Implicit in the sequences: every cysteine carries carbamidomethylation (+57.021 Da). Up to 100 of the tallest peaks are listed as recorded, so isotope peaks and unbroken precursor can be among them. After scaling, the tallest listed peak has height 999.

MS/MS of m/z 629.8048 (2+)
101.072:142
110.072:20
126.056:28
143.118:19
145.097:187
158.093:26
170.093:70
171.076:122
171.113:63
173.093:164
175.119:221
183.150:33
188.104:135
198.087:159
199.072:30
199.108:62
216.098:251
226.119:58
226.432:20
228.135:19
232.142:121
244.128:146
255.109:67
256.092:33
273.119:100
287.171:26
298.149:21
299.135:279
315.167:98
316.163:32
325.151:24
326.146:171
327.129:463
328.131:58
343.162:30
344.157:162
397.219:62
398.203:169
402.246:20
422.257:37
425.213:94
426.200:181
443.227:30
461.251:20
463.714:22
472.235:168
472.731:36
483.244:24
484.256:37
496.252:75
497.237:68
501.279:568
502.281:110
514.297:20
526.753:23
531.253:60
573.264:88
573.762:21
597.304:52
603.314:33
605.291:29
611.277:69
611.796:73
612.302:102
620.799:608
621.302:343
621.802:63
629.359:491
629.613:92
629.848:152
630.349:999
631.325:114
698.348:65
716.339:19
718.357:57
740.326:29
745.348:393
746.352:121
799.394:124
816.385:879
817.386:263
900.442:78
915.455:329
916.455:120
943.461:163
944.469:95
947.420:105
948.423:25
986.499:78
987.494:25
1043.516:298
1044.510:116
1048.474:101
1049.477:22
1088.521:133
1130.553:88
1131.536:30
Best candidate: QSGAVADEPATGR, 99%
Chemical formula: C50H83N17O21
Precursor error: +0.1 ppm
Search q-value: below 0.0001
Species: Frankia alni
Precursor neutral mass: 1257.595 Da
Order taken from the database: D7-E8, P9-T11
Identified fragments: a1 (101.072); AV-CO internal (143.118); AT-CO internal (145.097); y1-NH3 (158.093); AV internal (171.113); AT internal (173.093); y1 (175.119); a2 (188.104); b2-H2O (198.087); b2-NH3 (199.072); b2 (216.098); GAV internal (228.135); y2 (232.142); b3-H2O (255.109); b3-NH3 (256.092); b3 (273.119); SGAV internal (315.167); y3-NH3 (316.163); b4-H2O (326.146); b4-NH3 (327.129); b4-NH3 isotope (328.131); b4 (344.157); b5-H2O (425.213); b5-NH3 (426.200); b5 (443.227); y5-NH3 (484.256); b6-H2O (496.252); b6-NH3 (497.237); y5 (501.279); y5 isotope (502.281); b7-H2O (611.277); precursor-H2O^2+ (620.799); precursor-H2O^2+ isotope (621.302); precursor-H2O^2+ 2nd isotope (621.802); b8-H2O (740.326); y7 (745.348); y7 isotope (746.352); y8 (816.385); y8 isotope (817.386); y9 (915.455); y9 isotope (916.455); y10 (986.499); y10 isotope (987.494); y11 (1043.516); y11 isotope (1044.510); y12 (1130.553)

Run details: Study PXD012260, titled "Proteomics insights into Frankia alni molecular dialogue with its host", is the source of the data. Sampled organism(s): Frankia alni ACN14a. The sample: strain: ACN14a. Digestion of the proteins employed trypsin. Spectrometer: Q Exactive.